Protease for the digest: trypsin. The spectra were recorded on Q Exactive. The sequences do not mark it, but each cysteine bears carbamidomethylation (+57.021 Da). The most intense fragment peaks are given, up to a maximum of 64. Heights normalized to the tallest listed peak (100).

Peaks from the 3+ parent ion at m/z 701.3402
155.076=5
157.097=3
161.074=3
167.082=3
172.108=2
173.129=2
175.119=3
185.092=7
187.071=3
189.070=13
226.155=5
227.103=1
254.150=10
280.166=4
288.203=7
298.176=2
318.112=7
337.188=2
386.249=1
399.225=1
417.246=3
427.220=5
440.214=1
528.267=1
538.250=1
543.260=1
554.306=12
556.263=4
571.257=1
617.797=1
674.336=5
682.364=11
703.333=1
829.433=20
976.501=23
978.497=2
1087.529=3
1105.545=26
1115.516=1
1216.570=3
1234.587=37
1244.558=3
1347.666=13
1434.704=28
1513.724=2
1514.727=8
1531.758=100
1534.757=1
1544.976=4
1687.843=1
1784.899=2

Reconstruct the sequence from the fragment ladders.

At charge 3+, a precursor m/z of 701.3402 gives a neutral mass of 2100.999 Da.

The y series is read from the C-terminus and starts from water plus a proton (19.018):
y1 175.119: +156.101 = R
y2 288.203: +113.084 = L/I
y3 417.246: +129.043 = E
y4 554.306: +137.060 = H
y5 682.364: +128.058 = Q
y6 829.433: +147.069 = F
y7 976.501: +147.068 = F
y8 1105.545: +129.044 = E
y9 1234.587: +129.042 = E
y10 1347.666: +113.079 = L/I
y11 1434.704: +87.038 = S
y12 1531.758: +97.054 = P
y ion 1687.843: +156.085 = possibly R, or G + V
y ion 1784.899: +97.056 = P
The whole peptide (MH+) lies 317.11 above the last y ion, matching possibly M + W

Series: b; read from: N-terminus; start: a proton (1.007):
b2 189.070: +188.063 = possibly G + M, or S + T
b3 318.112: +129.042 = E
b ion 571.257: +253.145 = possibly P + R

These steps get as far as [gap 188.063]EP[gap 156.085]PSLEEFFQHELR, leaving the gaps open. Read L as L or I.

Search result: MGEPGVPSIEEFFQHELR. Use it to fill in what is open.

188.063 Da is MG, whose residues add up to 188.062.
156.085 Da is GV, whose residues add up to 156.090.
Peptide mass: 2100.994 Da (calculated).

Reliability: 99%
Ion assignments:
175.119 → y_1
288.203 → y_2
417.246 → y_3
554.306 → y_4
682.364 → y_5
829.433 → y_6
976.501 → y_7
1105.545 → y_8
1234.587 → y_9
617.797 → y_9^2
1347.666 → y_10
674.336 → y_10^2
1434.704 → y_11
1531.758 → y_12
1687.843 → y_14
1784.899 → y_15
189.070 → b_2
318.112 → b_3
571.257 → b_6
1087.529 → y_8-H2O
1216.570 → y_9-H2O
1514.727 → y_12-NH3
161.074 → a_2
543.260 → a_6
157.097 → int(GV)
167.082 → int(PS-H2O)
185.092 → int(PS)
187.071 → int(GE)
227.103 → int(EP)
254.150 → int(PGV)
280.166 → int(PSI-H2O)
298.176 → int(PSI)
427.220 → int(PSIE)
556.263 → int(PSIEE)
703.333 → int(PSIEEF)